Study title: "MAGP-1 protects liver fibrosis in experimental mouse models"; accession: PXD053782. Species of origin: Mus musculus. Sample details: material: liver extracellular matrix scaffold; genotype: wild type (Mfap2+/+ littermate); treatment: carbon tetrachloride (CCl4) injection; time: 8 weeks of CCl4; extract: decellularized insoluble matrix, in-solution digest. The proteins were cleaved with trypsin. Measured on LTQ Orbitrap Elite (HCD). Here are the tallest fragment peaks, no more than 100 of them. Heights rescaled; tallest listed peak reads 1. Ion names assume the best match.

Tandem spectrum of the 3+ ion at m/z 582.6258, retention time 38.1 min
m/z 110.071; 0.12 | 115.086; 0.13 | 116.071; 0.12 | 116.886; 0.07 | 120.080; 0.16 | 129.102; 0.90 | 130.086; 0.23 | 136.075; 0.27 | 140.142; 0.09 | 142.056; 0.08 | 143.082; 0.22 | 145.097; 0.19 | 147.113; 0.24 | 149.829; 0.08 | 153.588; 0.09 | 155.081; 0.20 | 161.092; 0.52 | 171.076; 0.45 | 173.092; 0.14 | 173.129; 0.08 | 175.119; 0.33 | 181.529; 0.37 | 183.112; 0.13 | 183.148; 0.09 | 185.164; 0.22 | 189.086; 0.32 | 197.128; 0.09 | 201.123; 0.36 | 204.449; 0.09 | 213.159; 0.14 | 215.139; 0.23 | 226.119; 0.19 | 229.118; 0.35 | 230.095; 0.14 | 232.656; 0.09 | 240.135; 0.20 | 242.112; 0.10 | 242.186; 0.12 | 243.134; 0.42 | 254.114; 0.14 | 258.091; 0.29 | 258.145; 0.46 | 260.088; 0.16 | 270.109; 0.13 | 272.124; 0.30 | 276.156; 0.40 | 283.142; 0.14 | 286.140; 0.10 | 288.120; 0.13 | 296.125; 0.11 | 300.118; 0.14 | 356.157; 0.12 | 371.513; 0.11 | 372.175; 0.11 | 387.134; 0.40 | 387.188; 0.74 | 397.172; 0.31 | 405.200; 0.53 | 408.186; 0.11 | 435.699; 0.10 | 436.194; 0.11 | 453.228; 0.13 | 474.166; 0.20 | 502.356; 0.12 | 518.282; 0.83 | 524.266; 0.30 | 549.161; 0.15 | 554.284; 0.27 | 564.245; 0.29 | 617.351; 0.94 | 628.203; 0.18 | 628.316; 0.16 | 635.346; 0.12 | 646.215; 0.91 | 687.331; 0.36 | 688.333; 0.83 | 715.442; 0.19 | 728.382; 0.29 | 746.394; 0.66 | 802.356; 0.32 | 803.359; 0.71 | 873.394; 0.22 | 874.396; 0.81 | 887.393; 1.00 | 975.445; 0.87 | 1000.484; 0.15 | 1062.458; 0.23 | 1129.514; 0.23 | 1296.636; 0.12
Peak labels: 147.113: y1; 276.156: y2; 405.200: y3; 518.282: y4; 617.351: y5; 746.394: y6; 242.186: b2; 628.316: b5; 887.393: b8; 1000.484: b9; 1129.514: b10; 129.102: y1-H2O; 130.086: y1-NH3; 258.145: y2-H2O; 387.188: y3-H2O; 728.382: y6-H2O; 260.088: internal SGD; 286.140: internal GDL; 372.175: internal IEE; 387.134: internal PC[Carbamidomethyl]E; 474.166: internal PC[Carbamidomethyl]ES; 646.215: internal PC[Carbamidomethyl]ESGD
Best candidate: KLPC[Carbamidomethyl]ESGDLEVIEEK
Reliability: 99%
Chemical formula: C74H124N18O28S
Calculated mass: 1744.8553 Da
Bond coverage: 9 of 14
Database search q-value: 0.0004
Source protein: Ribosome quality control complex subunit NEMF (Nemf, Q8CCP0)
Location: 817-831
Species: Mus musculus
Observed mass: 1744.856 Da
Another precursor seems to contribute: TSTADYAMFR, charge 2, m/z 581.76; its peaks: 175.119: y1; 189.086: b2; 453.228: y3; 524.266: y4; 687.331: y5; 802.356: y6; 873.394: y7